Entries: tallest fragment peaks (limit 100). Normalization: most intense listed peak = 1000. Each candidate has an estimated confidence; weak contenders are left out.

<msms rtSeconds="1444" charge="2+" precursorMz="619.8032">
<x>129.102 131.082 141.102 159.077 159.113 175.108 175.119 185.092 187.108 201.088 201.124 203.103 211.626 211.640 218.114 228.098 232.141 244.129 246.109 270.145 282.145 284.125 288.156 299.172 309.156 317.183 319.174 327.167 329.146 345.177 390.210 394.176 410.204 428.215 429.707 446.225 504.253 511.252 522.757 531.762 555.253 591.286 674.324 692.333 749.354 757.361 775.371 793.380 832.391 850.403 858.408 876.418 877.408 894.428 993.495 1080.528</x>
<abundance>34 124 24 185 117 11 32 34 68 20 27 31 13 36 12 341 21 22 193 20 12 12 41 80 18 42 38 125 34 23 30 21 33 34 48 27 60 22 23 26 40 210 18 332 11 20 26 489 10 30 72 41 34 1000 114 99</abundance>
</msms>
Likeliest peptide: SASVTTTSNASGR (0.99)
Modified residues: none | Formula: C47H83N17O22 | Monoisotopic mass: 1237.5899 Da | Share of listed intensity explained: 86% | Cleavages seen: 11 of 12 | Protein match: Keratin, type I cytoskeletal 13 (KRT13, P13646) | Protein positions: 438-450 | Taxon: Homo sapiens | Order taken from the database: S1-A2
Peaks accounted for:
a2	131.082
b2	159.077
int SV-CO	159.113
int TT-CO	175.108
y1	175.119
int TT-H2O	185.092
int SV	187.108
int VT	201.124
int TT	203.103
a3	218.114
b3-H2O	228.098
y2	232.141
b3	246.109
int SVT-H2O	270.145
int SVT	288.156
a4	317.183
y3	319.174
b4-H2O	327.167
b4	345.177
y4	390.210
b5-H2O	428.215
b5	446.225
y5	504.253
y11-H2O^2	531.762
y6	591.286
y7-H2O	674.324
y7	692.333
y8-H2O	775.371
y8	793.380
y9-H2O	876.418
y9-NH3	877.408
y9	894.428
y10	993.495
y11	1080.528

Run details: Sample: Homo sapiens. Experimental condition: material: stimulated saliva; extract: LysC and trypsin digest; method: nano-LC C18 reversed phase, Q Exactive HF, top12 DDA HCD. Frag. method: HCD.